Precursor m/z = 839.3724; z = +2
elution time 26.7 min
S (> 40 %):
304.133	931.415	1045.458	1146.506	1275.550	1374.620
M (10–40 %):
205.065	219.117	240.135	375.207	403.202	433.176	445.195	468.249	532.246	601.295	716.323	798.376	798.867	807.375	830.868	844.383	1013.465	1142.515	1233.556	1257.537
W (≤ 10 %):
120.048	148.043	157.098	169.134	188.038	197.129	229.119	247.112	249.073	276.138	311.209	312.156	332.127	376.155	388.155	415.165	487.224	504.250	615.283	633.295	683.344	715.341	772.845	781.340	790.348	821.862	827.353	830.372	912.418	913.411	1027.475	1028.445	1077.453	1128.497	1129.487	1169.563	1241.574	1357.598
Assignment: VGM(ox)VETNSQDRPVDD [99%]
Precursor error: -0.6 ppm
Cleavages seen: 11 of 14
Source protein: Peptidyl-prolyl cis-trans isomerase-like 1 (PPIL1, Q9Y3C6)
Precursor neutral mass: 1676.730 Da
Ions assigned:
249.073 → y2
445.195 → y4
601.295 → y5
716.323 → y6
844.383 → y7
931.415 → y8
1045.458 → y9
1146.506 → y10
1275.550 → y11
1374.620 → y12
157.098 → b2
304.133 → b3
403.202 → b4
532.246 → b5
633.295 → b6
1077.453 → b10
1233.556 → b11
715.341 → b13^2+
827.353 → y7-17
913.411 → y8-18
1128.497 → y10-18
1129.487 → y10-17
1257.537 → y11-18
1357.598 → y12-17
240.135 → b3-64
468.249 → b5-64
615.283 → b6-18
1169.563 → b11-64
276.138 → a3
375.207 → a4
504.250 → a5
807.375 → precursor-64^2+
830.372 → precursor-18^2+
830.868 → precursor-17^2+
169.134 → internal PV-28
197.129 → internal PV
205.065 → internal GM(ox)
219.117 → internal M(ox)V-28
229.119 → internal VE
247.112 → internal M(ox)V
312.156 → internal PVD
376.155 → internal M(ox)VE
433.176 → internal GM(ox)VE
487.224 → internal SQDR

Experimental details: Derived from Homo sapiens. The technique used to fragment the peptides was HCD.